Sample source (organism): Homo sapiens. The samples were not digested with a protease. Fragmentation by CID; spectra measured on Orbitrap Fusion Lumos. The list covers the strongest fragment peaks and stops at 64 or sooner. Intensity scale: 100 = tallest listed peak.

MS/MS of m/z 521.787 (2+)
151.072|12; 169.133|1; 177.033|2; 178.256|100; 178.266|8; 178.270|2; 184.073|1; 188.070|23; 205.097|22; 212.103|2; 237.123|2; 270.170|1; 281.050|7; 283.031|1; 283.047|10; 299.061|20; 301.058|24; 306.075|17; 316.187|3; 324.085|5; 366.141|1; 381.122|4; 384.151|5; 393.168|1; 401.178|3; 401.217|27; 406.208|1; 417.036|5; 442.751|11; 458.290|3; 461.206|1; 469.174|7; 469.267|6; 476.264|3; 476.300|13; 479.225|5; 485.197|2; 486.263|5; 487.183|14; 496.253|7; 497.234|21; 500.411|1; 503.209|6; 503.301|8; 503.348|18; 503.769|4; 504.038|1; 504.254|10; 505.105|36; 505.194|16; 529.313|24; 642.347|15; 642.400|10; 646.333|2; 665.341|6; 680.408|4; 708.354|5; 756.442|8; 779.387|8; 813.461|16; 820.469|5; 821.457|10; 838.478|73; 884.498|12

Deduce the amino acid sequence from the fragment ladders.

For the precursor at m/z 521.787 in charge state 2+, the neutral mass is 1041.559 Da.

The y ions, taken from the C-terminus, build up from water plus a proton (19.018):
y1 205.097: +186.079 = W
y3 401.217: +196.120 = a gap (could be P + V, in either order)
y4 529.313: +128.096 = K
y5 642.400: +113.087 = L/I
y6 756.442: +114.042 = N
y7 813.461: +57.019 = G
y8 884.498: +71.037 = A
Remainder from the last y ion to MH+: 158.07 = a gap (could be A + S, or G + T, in either order)

b series, N-terminal end first, starting from the mass of a proton (1.007):
b ion 401.178: +400.171 = a gap, left open
b ion 838.478: +437.300 = a gap, left open
The gap from the last b ion to the whole peptide (MH+, less water) is 186.08, which corresponds to W

Reading, N- to C-terminus: <158.07>AGNLK<196.120>W (unresolved stretches are given as masses). Mass does not tell L from I, so L stands for either.

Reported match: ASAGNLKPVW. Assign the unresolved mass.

AS accounts for the 158.07 gap (calc. 158.069).
PV accounts for the 196.120 gap (calc. 196.121).
Total: 1041.561 Da calculated, 1041.559 Da from the precursor.

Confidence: near certain, 99%
What each peak is: [(205.097, "y1"), (212.103, "b3-H2O"), (384.151, "b5-NH3"), (401.178, "b5"), (401.217, "y3"), (442.751, "y8++"), (486.263, "y9++"), (496.253, "b6-H2O"), (497.234, "b6-NH3"), (529.313, "y4"), (642.400, "y5"), (756.442, "y6"), (813.461, "y7"), (820.469, "b9-H2O"), (821.457, "b9-NH3"), (838.478, "b9"), (884.498, "y8")]